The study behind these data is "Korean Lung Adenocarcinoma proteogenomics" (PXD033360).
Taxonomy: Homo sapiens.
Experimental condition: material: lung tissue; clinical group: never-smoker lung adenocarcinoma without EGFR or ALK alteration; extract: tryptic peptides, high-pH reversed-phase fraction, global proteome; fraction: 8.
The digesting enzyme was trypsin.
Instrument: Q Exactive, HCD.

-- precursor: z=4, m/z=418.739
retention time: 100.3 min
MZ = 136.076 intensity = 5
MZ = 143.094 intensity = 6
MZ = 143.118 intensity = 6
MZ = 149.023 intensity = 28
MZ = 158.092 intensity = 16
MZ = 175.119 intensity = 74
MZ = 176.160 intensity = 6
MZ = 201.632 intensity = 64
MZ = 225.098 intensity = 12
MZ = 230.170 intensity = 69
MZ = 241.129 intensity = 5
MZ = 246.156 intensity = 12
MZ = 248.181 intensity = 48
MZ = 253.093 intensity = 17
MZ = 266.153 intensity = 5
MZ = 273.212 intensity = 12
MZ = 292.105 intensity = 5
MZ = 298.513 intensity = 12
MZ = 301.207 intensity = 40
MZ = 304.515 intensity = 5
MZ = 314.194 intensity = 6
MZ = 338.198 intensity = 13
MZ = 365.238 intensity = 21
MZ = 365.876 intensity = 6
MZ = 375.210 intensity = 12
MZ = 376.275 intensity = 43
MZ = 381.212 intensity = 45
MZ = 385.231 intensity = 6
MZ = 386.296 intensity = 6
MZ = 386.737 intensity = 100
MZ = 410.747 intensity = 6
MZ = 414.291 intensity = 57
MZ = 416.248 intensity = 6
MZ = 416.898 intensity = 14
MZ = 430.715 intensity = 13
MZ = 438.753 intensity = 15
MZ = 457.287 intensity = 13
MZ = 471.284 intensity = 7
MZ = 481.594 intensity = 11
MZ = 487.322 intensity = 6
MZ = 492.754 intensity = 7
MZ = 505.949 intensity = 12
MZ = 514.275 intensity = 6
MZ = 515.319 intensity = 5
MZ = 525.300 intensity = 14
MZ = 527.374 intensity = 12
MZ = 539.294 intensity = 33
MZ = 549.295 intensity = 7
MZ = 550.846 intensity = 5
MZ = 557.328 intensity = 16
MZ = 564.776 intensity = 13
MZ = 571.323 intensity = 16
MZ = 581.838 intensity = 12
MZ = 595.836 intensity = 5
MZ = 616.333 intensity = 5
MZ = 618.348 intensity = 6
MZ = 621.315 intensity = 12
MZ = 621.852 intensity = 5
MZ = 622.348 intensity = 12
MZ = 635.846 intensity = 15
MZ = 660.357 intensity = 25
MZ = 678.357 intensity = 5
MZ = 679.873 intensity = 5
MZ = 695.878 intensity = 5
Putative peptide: (tmt)-ALLEREAEEARR
Chance of being right: 0.99
Runners-up: none in contention
Chemical formula: C67[13C]4H123N22[15N]O23 | Matched intensity: 40% | Species: Homo sapiens | Measured neutral mass: 1670.927 Da
Marked peaks:
y1-NH3+	158.092
y1+	175.119
y3++	201.632
cleaved tag	230.170
y4++	266.153
a1+	273.212
b1+	301.207
y2-NH3+	314.194
y3-NH3+	385.231
a2+	386.296
b2+	414.291
y7++	430.715
b6++	471.284
y4-NH3+	514.275
b3+	527.374
y9-NH3++	564.776
b8++	571.323
y10-NH3++	621.315
b9++	635.846